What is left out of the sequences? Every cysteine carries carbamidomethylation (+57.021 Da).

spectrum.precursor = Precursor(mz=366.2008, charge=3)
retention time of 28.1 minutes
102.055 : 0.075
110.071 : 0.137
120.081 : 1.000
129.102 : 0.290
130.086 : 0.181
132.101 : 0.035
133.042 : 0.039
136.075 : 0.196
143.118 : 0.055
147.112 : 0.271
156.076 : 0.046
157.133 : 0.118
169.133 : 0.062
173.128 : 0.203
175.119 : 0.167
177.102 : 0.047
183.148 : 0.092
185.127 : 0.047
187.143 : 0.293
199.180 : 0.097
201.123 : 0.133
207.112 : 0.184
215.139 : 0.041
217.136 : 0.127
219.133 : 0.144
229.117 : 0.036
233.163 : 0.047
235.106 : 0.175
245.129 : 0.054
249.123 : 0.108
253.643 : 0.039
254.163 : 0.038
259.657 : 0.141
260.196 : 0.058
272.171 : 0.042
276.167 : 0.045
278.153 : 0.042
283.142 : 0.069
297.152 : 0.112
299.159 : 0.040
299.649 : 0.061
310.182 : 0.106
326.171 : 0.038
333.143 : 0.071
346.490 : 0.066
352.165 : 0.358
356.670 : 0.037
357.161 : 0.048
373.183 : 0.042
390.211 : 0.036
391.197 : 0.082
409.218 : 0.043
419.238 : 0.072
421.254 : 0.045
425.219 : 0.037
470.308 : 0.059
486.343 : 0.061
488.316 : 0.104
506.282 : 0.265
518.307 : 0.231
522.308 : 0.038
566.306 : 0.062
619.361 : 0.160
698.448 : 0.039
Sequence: M(+15.99)NHPDLLIK [90%]
Mods: oxidation on M1 | Formula: C48H81N13O14S | Calculated monoisotopic mass: 1095.5747 Da | Matched intensity: 17% | Species: Homo sapiens
Peak labels:
102.055 : 0.075 ?
110.071 : 0.137 immonium H
120.081 : 1.000 ?
129.102 : 0.290 y1-18
130.086 : 0.181 y1-17
132.101 : 0.035 ?
133.042 : 0.039 ?
136.075 : 0.196 ?
143.118 : 0.055 ?
147.112 : 0.271 y1
156.076 : 0.046 ?
157.133 : 0.118 ?
169.133 : 0.062 ?
173.128 : 0.203 ?
175.119 : 0.167 ?
177.102 : 0.047 ?
183.148 : 0.092 ?
185.127 : 0.047 ?
187.143 : 0.293 y3^2+
199.180 : 0.097 ?
201.123 : 0.133 ?
207.112 : 0.184 ?
215.139 : 0.041 ?
217.136 : 0.127 ?
219.133 : 0.144 ?
229.117 : 0.036 ?
233.163 : 0.047 ?
235.106 : 0.175 ?
245.129 : 0.054 ?
249.123 : 0.108 ?
253.643 : 0.039 ?
254.163 : 0.038 ?
259.657 : 0.141 ?
260.196 : 0.058 y2
272.171 : 0.042 ?
276.167 : 0.045 ?
278.153 : 0.042 ?
283.142 : 0.069 ?
297.152 : 0.112 ?
299.159 : 0.040 ?
299.649 : 0.061 ?
310.182 : 0.106 ?
326.171 : 0.038 ?
333.143 : 0.071 ?
346.490 : 0.066 ?
352.165 : 0.358 ?
356.670 : 0.037 ?
357.161 : 0.048 ?
373.183 : 0.042 ?
390.211 : 0.036 ?
391.197 : 0.082 ?
409.218 : 0.043 ?
419.238 : 0.072 ?
421.254 : 0.045 ?
425.219 : 0.037 ?
470.308 : 0.059 ?
486.343 : 0.061 ?
488.316 : 0.104 ?
506.282 : 0.265 ?
518.307 : 0.231 ?
522.308 : 0.038 ?
566.306 : 0.062 ?
619.361 : 0.160 ?
698.448 : 0.039 y6

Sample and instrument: Species of origin: Homo sapiens. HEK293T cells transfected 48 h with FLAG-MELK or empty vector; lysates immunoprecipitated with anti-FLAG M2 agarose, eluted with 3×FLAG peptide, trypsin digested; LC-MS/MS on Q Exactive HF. Conditions of this sample: strain: HEK293T; material: cell lysate; extract: anti-FLAG immunoprecipitate, 3×FLAG peptide eluate; time: 48 h after transfection. Enzymatic digestion was performed using trypsin. Spectra were recorded on Q Exactive HF using HCD fragmentation.